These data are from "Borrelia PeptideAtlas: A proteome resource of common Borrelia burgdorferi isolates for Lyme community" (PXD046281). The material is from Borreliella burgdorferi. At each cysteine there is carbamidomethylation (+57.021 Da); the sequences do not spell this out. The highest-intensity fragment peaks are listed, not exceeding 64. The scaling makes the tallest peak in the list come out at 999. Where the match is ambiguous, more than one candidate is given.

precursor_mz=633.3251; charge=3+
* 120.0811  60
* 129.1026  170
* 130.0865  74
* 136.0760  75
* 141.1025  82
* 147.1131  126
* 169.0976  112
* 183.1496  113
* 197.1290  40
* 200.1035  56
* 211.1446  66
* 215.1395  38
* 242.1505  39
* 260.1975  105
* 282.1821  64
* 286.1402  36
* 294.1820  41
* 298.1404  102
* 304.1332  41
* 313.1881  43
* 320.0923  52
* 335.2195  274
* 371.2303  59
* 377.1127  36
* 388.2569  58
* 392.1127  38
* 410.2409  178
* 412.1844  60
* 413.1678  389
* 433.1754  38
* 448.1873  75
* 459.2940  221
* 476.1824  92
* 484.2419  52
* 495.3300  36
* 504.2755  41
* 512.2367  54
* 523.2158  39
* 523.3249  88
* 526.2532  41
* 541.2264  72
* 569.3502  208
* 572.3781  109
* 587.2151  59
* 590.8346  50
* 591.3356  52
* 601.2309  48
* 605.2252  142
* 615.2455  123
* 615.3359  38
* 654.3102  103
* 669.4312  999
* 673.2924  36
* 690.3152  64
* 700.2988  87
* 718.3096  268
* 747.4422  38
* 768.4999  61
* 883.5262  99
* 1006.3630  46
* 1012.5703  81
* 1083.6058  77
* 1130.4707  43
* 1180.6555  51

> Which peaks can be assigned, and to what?
* 147.1131 = y1 +K
* 260.1975 = y2 +L
* 388.2569 = y3 +Q
* 459.2940 = y4 +A
* 572.3781 = y5 +I
* 669.4312 = y6 +P
* 335.2195 = y6(2+)
* 768.4999 = y7 +V
* 883.5262 = y8 +D
* 1012.5703 = y9 +E
* 1083.6058 = y10 +A
* 1180.6555 = y11 +P
* 590.8346 = y11(2+)
* 320.0923 = b3 +GDM(+15.99)
* 377.1127 = b4 +G
* 476.1824 = b5 +V
* 605.2252 = b6 +E
* 718.3096 = b7 +I
* 1130.4707 = b11
* 129.1026 = y1-18
* 130.0865 = y1-17
* 371.2303 = y3-17
* 412.1844 = b5-64
* 541.2264 = b6-64
* 587.2151 = b6-18
* 654.3102 = b7-64
* 700.2988 = b7-18
* 448.1873 = a5
* 690.3152 = a7
* 141.1025 = int(PA-28)
* 169.0976 = int(PA)
* 183.1496 = int(IP-28)
* 197.1290 = int(VP)
* 200.1035 = int(AQ)
* 211.1446 = int(IP)
* 242.1505 = int(QL)
* 282.1821 = int(IPA)
* 286.1402 = int(GVE)
* 298.1404 = int(PAE)
* 304.1332 = int(M(+15.99)GV)
* 313.1881 = int(IAQ)
* 410.2409 = int(PIAQ)
* 413.1678 = int(PAED)
* 433.1754 = int(M(+15.99)GVE)
* 512.2367 = int(PAEDV)
* 523.3249 = int(PIAQL)
* 591.3356 = y11(2+) iso1

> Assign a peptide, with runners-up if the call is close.
GDM(+15.99)GVEIPAEDVPIAQLK
Reliability: almost certain, 99%

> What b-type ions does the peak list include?
b3, b4, b5, b6, b7 and b11.